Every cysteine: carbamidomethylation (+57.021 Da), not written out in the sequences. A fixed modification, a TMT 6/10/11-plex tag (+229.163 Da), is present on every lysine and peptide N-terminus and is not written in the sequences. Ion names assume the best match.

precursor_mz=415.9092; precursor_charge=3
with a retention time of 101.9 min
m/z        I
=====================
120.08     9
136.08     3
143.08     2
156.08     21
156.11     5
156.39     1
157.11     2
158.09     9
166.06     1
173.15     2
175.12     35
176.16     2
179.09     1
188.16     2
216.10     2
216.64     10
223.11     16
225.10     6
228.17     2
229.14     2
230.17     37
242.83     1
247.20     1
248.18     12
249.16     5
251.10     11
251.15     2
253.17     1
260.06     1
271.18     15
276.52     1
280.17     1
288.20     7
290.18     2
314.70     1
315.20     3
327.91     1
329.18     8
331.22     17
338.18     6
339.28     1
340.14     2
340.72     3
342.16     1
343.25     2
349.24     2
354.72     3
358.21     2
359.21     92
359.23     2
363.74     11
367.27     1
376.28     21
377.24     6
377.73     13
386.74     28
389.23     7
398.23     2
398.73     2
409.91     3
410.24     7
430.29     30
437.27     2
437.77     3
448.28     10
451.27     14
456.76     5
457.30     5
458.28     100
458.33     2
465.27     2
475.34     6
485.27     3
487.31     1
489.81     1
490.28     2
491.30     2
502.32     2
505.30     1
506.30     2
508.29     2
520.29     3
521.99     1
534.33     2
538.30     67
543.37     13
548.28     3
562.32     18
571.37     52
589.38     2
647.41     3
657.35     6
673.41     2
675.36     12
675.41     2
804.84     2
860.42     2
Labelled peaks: 175.12 is y1 +R, 288.20 is y2 +L, 451.27 is y3 +Y, 538.30 is y4 +S, 675.36 is y5 +H, 338.18 is y5^2+, 359.21 is b1 +E, 458.28 is b2 +V, 571.37 is b3 +L, 354.72 is b4^2+ +H, 398.23 is b5^2+ +S, 157.11 is y1-18, 158.09 is y1-17, 271.18 is y2-17, 520.29 is y4-18, 657.35 is y5-18, 329.18 is y5-18^2+, 389.23 is b5-18^2+, 331.22 is a1, 430.29 is a2, 543.37 is a3, 409.91 is prec-18^3+, 223.11 is SY-28 internal, 225.10 is HS internal, 251.10 is SY internal, 251.15 is LH internal, 136.08 is Imm-Y, 230.17 is whole tag
Proposed peptide: EVLHSYLR [0.99]
Mods: only the fixed ones
Calculated monoisotopic mass: 1244.7080 Da
Precursor mass error: -1.8 ppm
Explained intensity: 67%
Backbone bonds with an ion: 7 of 7
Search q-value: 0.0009
From protein: Mitochondrial-processing peptidase subunit alpha (PMPCA, Q10713)
Residues: 236-243
Order taken from the database: none

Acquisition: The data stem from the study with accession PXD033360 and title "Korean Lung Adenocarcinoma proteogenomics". The sample was sourced from Homo sapiens. Peptides were produced with trypsin as the protease. Fragmentation: HCD; instrument: Q Exactive.